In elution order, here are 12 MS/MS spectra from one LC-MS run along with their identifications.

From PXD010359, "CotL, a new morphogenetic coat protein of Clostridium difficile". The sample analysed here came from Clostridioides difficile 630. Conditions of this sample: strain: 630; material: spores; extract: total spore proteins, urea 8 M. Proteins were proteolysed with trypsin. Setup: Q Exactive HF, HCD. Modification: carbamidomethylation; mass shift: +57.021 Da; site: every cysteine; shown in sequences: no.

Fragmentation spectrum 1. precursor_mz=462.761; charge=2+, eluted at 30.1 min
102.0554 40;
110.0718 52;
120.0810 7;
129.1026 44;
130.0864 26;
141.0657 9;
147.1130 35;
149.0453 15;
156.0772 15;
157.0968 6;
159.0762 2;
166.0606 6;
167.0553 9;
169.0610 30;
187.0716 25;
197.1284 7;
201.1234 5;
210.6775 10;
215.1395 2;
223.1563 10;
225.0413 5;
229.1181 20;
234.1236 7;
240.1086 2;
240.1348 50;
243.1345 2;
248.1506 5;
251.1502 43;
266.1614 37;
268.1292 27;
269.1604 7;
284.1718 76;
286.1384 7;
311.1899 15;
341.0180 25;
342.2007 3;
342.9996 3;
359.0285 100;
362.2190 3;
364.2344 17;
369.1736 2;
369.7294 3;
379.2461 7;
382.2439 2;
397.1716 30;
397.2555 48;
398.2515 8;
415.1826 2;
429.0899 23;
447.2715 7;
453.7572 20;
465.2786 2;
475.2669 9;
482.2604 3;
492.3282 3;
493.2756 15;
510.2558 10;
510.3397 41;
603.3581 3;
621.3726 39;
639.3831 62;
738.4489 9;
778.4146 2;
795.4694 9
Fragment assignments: a1 (102.0554), Imm-H (110.0718), y1-H2O (129.1026), y1-NH3 (130.0864), y1 (147.1130), int. GV (157.0968), a2 (159.0762), b2-H2O (169.0610), b2 (187.0716), int. VE-CO (201.1234), int. EI-CO (215.1395), int. LH-CO (223.1563), int. VE (229.1181), int. EI (243.1345), int. LH (251.1502), y2-H2O (266.1614), b3-H2O (268.1292), y2 (284.1718), b3 (286.1384), y5-H2O^2 (311.1899), int. VEI (342.2007), int. ILH (364.2344), y6^2 (369.7294), y3-H2O (379.2461), b4-H2O (397.1716), y3 (397.2555), b4 (415.1826), prec-H2O^2 (453.7572), y4-H2O (492.3282), int. EILH (493.2756), b5-H2O (510.2558), y4 (510.3397), y5-H2O (621.3726), y5 (639.3831), y6 (738.4489), b7 (778.4146), y7 (795.4694)
Call: EGVEILHK
P(correct): 99%

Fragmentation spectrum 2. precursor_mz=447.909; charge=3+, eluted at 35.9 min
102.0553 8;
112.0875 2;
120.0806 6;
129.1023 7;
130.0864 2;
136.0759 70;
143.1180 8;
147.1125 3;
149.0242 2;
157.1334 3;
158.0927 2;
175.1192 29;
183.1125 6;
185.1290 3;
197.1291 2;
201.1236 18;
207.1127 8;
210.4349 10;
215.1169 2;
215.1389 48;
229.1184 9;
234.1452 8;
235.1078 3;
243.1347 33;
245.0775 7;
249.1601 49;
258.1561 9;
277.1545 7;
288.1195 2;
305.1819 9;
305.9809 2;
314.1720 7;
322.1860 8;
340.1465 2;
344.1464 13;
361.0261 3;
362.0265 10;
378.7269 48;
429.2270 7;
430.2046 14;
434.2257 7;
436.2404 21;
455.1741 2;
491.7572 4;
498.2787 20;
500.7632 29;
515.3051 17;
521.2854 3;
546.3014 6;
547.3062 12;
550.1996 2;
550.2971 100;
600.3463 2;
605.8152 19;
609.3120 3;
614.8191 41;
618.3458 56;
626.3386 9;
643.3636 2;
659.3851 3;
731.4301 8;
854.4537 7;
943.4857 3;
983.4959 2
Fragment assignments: Imm-E (102.0553), Imm-R-NH3 (112.0875), y1-NH3 (158.0927), y1 (175.1192), int. EV-CO (201.1236), a2 (215.1389), int. EV (229.1184), b2 (243.1347), int. ED (245.0775), y4^2 (258.1561), y5^2 (322.1860), int. VED (344.1464), y6^2 (378.7269), y7^2 (436.2404), y8-H2O^2 (491.7572), y4-NH3 (498.2787), y8^2 (500.7632), y4 (515.3051), y9^2 (550.2971), y10-H2O^2 (605.8152), y10^2 (614.8191), y5-NH3 (626.3386), y5 (643.3636), y7-NH3 (854.4537), y8-NH3 (983.4959)
Call: LEVEDIQPSRR
P(correct): 99%
Likely also present: YIALEASK (2+, m/z 447.75): y1 (147.1125), y2 (234.1452), b2 (277.1545), y3 (305.1819), y4 (434.2257), y5 (547.3062), y6 (618.3458), y7 (731.4301)

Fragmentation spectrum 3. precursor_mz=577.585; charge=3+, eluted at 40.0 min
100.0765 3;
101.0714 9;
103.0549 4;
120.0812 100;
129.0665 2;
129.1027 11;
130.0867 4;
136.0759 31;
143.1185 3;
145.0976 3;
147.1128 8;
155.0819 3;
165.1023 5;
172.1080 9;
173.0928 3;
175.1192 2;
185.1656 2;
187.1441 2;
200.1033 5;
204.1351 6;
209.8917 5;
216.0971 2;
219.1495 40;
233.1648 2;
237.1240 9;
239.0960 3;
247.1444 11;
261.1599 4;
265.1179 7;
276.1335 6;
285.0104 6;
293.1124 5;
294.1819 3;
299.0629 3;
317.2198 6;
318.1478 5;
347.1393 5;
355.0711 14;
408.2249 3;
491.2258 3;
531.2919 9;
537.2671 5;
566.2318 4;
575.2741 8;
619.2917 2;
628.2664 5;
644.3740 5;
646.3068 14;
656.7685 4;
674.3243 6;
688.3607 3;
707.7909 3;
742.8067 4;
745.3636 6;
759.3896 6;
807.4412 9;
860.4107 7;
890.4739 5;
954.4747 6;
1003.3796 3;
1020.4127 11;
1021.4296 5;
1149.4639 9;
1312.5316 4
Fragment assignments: Imm-F (120.0812), y1-H2O (129.1027), y1-NH3 (130.0867), Imm-Y (136.0759), int. AT-CO (145.0976), y1 (147.1128), int. AT-H2O (155.0819), int. AT (173.0928), a2 (219.1495), int. TY-CO (237.1240), b2 (247.1444), int. TY (265.1179), int. YE (293.1124), y2 (294.1819), y3 (408.2249), y4 (537.2671), y9-H2O^2 (566.2318), y10^2 (656.7685), y5 (674.3243), y12^2 (742.8067), y6 (745.3636), y8 (1020.4127), y9 (1149.4639), y10 (1312.5316)
Call: FVATYECDAHENFK
P(correct): 99%

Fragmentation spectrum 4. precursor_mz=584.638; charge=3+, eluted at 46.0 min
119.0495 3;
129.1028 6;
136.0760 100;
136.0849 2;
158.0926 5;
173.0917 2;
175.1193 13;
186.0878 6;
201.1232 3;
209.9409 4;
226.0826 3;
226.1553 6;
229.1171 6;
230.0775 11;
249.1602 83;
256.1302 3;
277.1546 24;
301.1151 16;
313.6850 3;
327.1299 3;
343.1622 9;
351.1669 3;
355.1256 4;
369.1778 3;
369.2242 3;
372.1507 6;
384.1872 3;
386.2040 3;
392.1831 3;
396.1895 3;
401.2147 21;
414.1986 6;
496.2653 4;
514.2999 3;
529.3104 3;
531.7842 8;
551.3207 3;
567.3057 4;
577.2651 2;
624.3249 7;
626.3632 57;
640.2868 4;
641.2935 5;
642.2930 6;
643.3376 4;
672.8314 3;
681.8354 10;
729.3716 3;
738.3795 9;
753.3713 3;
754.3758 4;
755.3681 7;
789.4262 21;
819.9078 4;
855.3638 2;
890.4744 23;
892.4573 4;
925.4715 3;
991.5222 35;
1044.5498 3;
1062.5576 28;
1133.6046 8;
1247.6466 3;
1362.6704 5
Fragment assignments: Imm-Y (136.0760), y1-NH3 (158.0926), int. AT (173.0917), y1 (175.1193), int. NA (186.0878), int. LD-CO (201.1232), int. PK (226.1553), int. LD (229.1171), int. DN (230.0775), a2 (249.1602), b2 (277.1546), y5^2 (313.6850), int. LDN (343.1622), int. DNAA (372.1507), y3-NH3 (384.1872), int. YLD (392.1831), y3 (401.2147), y8^2 (496.2653), y4 (529.3104), y9^2 (531.7842), y10^2 (567.3057), y11^2 (624.3249), y5 (626.3632), y12-H2O^2 (672.8314), y12^2 (681.8354), y13-H2O^2 (729.3716), y13^2 (738.3795), y6 (789.4262), y14^2 (819.9078), y7 (890.4744), y8 (991.5222), y9-H2O (1044.5498), y9 (1062.5576), y10 (1133.6046), y11 (1247.6466), y12 (1362.6704)
Call: IYLDNAATTYPKPER
P(correct): 99%
Likely also present: ENGLICAYAR (2+, m/z 583.79): b3 (301.1151), b4 (414.1986), y5 (640.2868), y6 (753.3713)

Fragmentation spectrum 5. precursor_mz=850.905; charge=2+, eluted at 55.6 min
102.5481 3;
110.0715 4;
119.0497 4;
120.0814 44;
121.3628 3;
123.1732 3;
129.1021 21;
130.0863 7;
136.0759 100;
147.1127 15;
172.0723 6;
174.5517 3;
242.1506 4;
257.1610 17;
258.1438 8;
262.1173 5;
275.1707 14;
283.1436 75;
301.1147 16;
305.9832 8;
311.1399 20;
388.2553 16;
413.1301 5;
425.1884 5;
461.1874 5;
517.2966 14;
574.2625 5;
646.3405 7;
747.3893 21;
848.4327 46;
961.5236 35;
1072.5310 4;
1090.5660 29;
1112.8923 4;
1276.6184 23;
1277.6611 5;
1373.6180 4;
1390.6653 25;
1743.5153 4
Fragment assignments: Imm-F (120.0814), y1-H2O (129.1021), y1-NH3 (130.0863), Imm-Y (136.0759), y1 (147.1127), int. NG (172.0723), int. IQ (242.1506), y2-H2O (257.1610), y2-NH3 (258.1438), int. FN (262.1173), y2 (275.1707), a2 (283.1436), int. NGE (301.1147), b2 (311.1399), y3 (388.2553), b3 (425.1884), int. TTEE (461.1874), y4 (517.2966), y5 (646.3405), y6 (747.3893), y7 (848.4327), y8 (961.5236), y9 (1090.5660), y11 (1276.6184), y12-NH3 (1373.6180), y12 (1390.6653)
Call: YFNGEELTTEEIQK
P(correct): 99%

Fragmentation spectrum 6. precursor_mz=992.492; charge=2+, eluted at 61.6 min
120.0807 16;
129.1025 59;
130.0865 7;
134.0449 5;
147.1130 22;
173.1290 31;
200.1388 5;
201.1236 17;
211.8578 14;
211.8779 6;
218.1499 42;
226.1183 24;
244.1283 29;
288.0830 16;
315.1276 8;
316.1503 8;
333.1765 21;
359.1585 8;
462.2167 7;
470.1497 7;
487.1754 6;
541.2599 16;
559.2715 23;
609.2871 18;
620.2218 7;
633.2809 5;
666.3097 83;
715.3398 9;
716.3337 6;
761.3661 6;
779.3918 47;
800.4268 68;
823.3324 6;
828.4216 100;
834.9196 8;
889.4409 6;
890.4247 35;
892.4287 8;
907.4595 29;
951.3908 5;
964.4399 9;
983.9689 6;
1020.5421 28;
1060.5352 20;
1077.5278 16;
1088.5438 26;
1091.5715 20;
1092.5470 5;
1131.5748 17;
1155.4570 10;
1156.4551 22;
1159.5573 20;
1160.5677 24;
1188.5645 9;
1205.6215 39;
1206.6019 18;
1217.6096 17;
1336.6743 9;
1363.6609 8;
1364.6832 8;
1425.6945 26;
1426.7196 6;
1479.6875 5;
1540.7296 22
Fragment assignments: Imm-F (120.0807), y1-H2O (129.1025), y1-NH3 (130.0865), y1 (147.1130), a2 (173.1290), y2-H2O (200.1388), b2 (201.1236), y2 (218.1499), int. DK (244.1283), b3 (316.1503), y3 (333.1765), int. DKD (359.1585), y4 (462.2167), b5-H2O (541.2599), b5 (559.2715), y5 (609.2871), y6 (666.3097), y7 (779.3918), y15^2 (834.9196), y8-H2O (889.4409), y8-NH3 (890.4247), y16^2 (892.4287), y8 (907.4595), b9 (964.4399), prec-NH3^2 (983.9689), y9 (1020.5421), b10 (1077.5278), y10 (1091.5715), b11-NH3 (1188.5645), y11 (1205.6215), y13 (1425.6945), y14 (1540.7296)
Call: TVDKDGYNAIQIGFEDAK
P(correct): 90%

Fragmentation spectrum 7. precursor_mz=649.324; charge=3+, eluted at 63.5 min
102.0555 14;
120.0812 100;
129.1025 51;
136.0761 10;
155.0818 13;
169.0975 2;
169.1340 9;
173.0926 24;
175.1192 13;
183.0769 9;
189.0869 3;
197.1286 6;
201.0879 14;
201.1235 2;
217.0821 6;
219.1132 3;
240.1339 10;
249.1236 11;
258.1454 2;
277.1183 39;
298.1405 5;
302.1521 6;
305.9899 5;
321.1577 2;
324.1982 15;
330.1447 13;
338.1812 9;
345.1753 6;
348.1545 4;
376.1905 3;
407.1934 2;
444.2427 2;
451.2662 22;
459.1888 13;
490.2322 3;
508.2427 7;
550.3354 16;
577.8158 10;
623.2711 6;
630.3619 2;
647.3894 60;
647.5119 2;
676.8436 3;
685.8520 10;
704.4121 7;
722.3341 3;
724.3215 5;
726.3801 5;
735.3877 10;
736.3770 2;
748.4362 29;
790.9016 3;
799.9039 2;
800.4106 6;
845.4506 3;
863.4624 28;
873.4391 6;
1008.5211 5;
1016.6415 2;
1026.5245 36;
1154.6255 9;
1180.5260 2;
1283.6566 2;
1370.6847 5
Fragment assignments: a1 (102.0555), Imm-F (120.0812), Imm-Y (136.0761), int. PV-CO (169.1340), a2 (173.0926), y1 (175.1192), b2-H2O (183.0769), int. SE-CO (189.0869), int. PV (197.1286), b2 (201.0879), int. SE (217.0821), int. AF (219.1132), int. EK-H2O (240.1339), int. FE-CO (249.1236), int. EK (258.1454), int. FE (277.1183), y2-NH3 (321.1577), y5^2 (324.1982), b3-H2O (330.1447), y2 (338.1812), int. SEK (345.1753), b3 (348.1545), int. KYD (407.1934), int. VSEK (444.2427), y3 (451.2662), b4-H2O (459.1888), int. SEKY (508.2427), y4 (550.3354), y9^2 (577.8158), y5-NH3 (630.3619), y5 (647.3894), y11-H2O^2 (676.8436), y11^2 (685.8520), y12-H2O^2 (726.3801), y12^2 (735.3877), y6 (748.4362), y13-H2O^2 (790.9016), y13^2 (799.9039), y7-H2O (845.4506), y7 (863.4624), y14^2 (873.4391), y8-H2O (1008.5211), y8 (1026.5245), y9 (1154.6255), b10-H2O (1180.5260), y10 (1283.6566), y11 (1370.6847)
Call: EAFEVSEKYDTPVLYR
P(correct): 99%

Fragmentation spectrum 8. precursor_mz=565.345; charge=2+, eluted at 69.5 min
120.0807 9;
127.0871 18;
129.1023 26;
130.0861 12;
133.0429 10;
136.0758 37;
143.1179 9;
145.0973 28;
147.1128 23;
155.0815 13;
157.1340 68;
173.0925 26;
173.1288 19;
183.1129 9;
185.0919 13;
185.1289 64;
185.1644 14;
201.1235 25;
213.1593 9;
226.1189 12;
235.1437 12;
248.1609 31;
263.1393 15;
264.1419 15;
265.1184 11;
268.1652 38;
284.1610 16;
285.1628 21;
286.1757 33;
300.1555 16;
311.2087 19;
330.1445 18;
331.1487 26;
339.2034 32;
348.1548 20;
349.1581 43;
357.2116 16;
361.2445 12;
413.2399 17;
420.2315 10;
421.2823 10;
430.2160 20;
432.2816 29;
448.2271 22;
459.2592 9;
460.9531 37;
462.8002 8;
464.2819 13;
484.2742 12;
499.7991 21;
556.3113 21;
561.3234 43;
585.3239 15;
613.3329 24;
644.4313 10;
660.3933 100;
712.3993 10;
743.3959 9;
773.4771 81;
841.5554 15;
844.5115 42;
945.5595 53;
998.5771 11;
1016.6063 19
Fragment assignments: y1-H2O (129.1023), y1-NH3 (130.0861), int. AT-CO (145.0973), y1 (147.1128), int. AT-H2O (155.0815), a2 (157.1340), int. AT (173.0925), b2 (185.1289), int. IV-CO (185.1644), int. IV (213.1593), y2 (248.1609), b3-H2O (268.1652), b3 (286.1757), int. VEA (300.1555), b4-H2O (339.2034), b4 (357.2116), y3 (361.2445), int. AIVE (413.2399), y4 (432.2816), y9-H2O^2 (464.2819), y10-H2O^2 (499.7991), y5 (561.3234), y6 (660.3933), y7 (773.4771), y8 (844.5115), y9 (945.5595), y10 (1016.6063)
Call: LATAIVEAITK
P(correct): 99%
Likely also present: SLKGPIICLVGPPGTGK (3+, m/z 565.33): b2 (201.1235), y5 (459.2592), y6 (556.3113), y7 (613.3329), y8 (712.3993)

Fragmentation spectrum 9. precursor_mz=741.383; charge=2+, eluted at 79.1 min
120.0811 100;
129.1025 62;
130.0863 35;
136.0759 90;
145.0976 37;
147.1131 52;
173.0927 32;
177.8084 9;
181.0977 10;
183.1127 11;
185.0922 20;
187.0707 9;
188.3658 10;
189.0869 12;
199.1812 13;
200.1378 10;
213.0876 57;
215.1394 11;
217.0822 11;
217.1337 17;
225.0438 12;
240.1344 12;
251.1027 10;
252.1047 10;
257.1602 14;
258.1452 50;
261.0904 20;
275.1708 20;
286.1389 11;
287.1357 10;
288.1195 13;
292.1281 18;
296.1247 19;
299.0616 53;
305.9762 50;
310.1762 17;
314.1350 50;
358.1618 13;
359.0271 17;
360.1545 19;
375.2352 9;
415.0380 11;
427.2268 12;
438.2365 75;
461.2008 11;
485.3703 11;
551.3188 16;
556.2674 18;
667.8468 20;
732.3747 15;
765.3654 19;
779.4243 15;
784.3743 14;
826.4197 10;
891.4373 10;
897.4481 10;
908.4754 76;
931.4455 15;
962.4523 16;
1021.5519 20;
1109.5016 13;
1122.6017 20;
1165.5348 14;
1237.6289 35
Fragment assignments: Imm-F (120.0811), y1-H2O (129.1025), y1-NH3 (130.0863), Imm-Y (136.0759), y1 (147.1131), int. PD-CO (185.0922), int. DT-CO (189.0869), int. PD (213.0876), int. TI (215.1394), int. DT (217.0822), a2 (217.1337), y2-H2O (257.1602), y2-NH3 (258.1452), y2 (275.1708), int. YQ (292.1281), int. PDT-H2O (296.1247), int. PDT (314.1350), int. EEV (358.1618), b3 (360.1545), y3 (438.2365), b4 (461.2008), y4 (551.3188), b5-H2O (556.2674), y11^2 (667.8468), prec-H2O^2 (732.3747), y6 (779.4243), y7-NH3 (891.4373), y7 (908.4754), b8 (931.4455), y8 (1021.5519), y9 (1122.6017), y10 (1237.6289)
Call: FPDTIEEVIYQK
P(correct): 99%

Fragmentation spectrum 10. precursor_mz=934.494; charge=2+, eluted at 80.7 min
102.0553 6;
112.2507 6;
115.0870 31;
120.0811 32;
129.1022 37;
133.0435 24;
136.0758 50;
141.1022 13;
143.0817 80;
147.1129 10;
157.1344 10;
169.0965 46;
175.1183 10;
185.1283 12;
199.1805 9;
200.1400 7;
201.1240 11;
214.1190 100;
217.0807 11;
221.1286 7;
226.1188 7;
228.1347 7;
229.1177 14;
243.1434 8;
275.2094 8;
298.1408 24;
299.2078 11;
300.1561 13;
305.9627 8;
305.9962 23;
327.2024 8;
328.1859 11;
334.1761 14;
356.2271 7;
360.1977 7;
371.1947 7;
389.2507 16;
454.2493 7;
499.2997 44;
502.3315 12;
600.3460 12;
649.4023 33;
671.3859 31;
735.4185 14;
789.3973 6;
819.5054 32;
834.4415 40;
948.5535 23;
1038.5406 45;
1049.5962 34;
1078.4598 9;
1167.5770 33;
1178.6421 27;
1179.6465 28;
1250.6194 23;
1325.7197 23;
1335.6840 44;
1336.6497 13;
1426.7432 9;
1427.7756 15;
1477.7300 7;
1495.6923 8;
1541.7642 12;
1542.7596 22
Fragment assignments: Imm-E (102.0553), a2 (115.0870), Imm-F (120.0811), y1-H2O (129.1022), b2 (143.0817), y1 (147.1129), b3 (214.1190), y2 (275.2094), a4 (299.2078), int. ALD (300.1561), b4 (327.2024), int. LNK (356.2271), int. AALD (371.1947), y3 (389.2507), y4 (502.3315), y5 (649.4023), y7 (819.5054), y8 (948.5535), y9 (1049.5962), y10 (1178.6421), y10+i (1179.6465), y11 (1325.7197), y12 (1426.7432), y13 (1541.7642)
Call: AAALDTFETEGLFLNKK
P(correct): 99%

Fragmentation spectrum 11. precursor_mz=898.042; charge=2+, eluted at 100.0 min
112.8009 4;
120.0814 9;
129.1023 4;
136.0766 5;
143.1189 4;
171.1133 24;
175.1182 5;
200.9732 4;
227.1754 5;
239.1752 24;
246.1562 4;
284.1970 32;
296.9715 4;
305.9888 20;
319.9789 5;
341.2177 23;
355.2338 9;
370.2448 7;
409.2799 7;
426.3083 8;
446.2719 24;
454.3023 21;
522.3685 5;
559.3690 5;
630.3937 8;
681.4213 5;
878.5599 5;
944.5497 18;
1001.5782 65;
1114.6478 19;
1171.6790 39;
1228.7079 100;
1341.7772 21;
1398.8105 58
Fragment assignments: a2 (143.1189), b2 (171.1133), y1 (175.1182), int. IL (227.1754), y2 (246.1562), b3 (284.1970), int. LGLG (341.2177), int. AILG (355.2338), a5 (426.3083), y4 (446.2719), b5 (454.3023), y6 (630.3937), b8 (681.4213), y9 (944.5497), y10 (1001.5782), y11 (1114.6478), y12 (1171.6790), y13 (1228.7079), y14 (1341.7772), y15 (1398.8105)
Call: VAILGLGGLGSNIAISLAR
P(correct): 99%

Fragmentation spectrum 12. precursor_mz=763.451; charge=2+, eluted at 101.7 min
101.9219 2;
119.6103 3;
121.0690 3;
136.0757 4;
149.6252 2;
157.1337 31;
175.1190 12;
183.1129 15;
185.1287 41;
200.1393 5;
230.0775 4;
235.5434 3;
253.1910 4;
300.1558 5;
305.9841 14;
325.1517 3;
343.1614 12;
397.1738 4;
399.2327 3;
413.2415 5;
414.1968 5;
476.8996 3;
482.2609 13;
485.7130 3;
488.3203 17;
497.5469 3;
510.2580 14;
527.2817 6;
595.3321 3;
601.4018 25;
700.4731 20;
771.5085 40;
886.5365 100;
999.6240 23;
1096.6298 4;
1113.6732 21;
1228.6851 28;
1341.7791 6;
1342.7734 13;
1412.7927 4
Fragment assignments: a2 (157.1337), y1 (175.1190), b2 (185.1287), int. DN (230.0775), int. ALD (300.1558), int. LDN (343.1614), b4 (413.2415), int. ALDN (414.1968), y4 (488.3203), b5-NH3 (510.2580), b5 (527.2817), y5 (601.4018), y6 (700.4731), y7 (771.5085), y8 (886.5365), y9 (999.6240), y10-NH3 (1096.6298), y10 (1113.6732), y11 (1228.6851), y12 (1341.7791), y13 (1412.7927)
Call: IALDNIDAVISLIR
P(correct): 99%